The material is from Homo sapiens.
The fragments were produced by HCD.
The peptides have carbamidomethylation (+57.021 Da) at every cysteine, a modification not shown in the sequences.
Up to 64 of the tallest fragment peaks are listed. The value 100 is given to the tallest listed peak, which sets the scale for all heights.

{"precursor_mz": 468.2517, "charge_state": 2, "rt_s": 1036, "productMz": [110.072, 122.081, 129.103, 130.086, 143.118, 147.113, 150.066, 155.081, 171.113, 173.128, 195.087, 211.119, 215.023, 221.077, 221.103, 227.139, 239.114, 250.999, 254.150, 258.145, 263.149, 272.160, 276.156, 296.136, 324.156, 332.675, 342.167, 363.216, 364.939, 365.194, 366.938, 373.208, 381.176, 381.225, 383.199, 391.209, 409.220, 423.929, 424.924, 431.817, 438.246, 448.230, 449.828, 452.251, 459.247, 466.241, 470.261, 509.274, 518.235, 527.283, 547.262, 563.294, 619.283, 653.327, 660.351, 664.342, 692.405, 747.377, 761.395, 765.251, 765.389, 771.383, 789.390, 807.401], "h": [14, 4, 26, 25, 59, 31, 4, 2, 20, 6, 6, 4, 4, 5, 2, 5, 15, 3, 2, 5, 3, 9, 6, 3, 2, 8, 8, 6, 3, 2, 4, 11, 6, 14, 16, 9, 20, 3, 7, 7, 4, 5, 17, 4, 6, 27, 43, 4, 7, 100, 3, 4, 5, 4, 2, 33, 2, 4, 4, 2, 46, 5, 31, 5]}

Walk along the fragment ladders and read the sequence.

The precursor is at m/z 468.2517, its charge is 2+, and its neutral mass is 934.489 Da.

y series, reading in from the C-terminus, initial value water plus a proton (19.018):
y1 147.113: +128.095 = K
y2 276.156: +129.043 = E
y3 373.208: +97.052 = P
y4 470.261: +97.053 = P
y5 527.283: +57.022 = G
y6 664.342: +137.059 = H
y7 765.389: +101.047 = T
From the end of the y ladder to the whole peptide (MH+): 170.11 = a mass that would fit A + V, or G + L/I

Start at 1.007 (a proton) and follow the b series from the N-terminus:
b2 171.113: +170.106 = a mass that would fit A + V, or G + L/I
b3 272.160: +101.047 = T
b4 409.220: +137.060 = H
b5 466.241: +57.021 = G
b6 563.294: +97.053 = P
b7 660.351: +97.057 = P
b8 789.390: +129.039 = E
Step from the last b ion to MH+ less water: 128.10 = K

Reading, N- to C-terminus: <gap 170.106>THGPPEK (unresolved stretches are given as masses).

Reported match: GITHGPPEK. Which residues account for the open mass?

Gap 170.106 -> GI (170.106)
Calculated mass 934.487 Da; observed 934.489 Da.

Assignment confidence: 99%
Peak identities:
mz,ion
147.113,y1
276.156,y2
373.208,y3
470.261,y4
527.283,y5
664.342,y6
332.675,y6^2+
765.389,y7
383.199,y7^2+
171.113,b2
272.160,b3
409.220,b4
466.241,b5
563.294,b6
660.351,b7
789.390,b8
129.103,y1-H2O
130.086,y1-NH3
258.145,y2-H2O
452.251,y4-H2O
509.274,y5-H2O
747.377,y7-H2O
254.150,b3-H2O
391.209,b4-H2O
448.230,b5-H2O
771.383,b8-H2O
143.118,a2
381.225,a4
438.246,a5
761.395,a8
459.247,parent-H2O^2+
155.081,internal GP
195.087,internal HG
211.119,internal TH-CO
221.103,internal TH-H2O
239.114,internal TH
296.136,internal THG
324.156,internal PPE
381.176,internal GPPE
110.072,Imm-H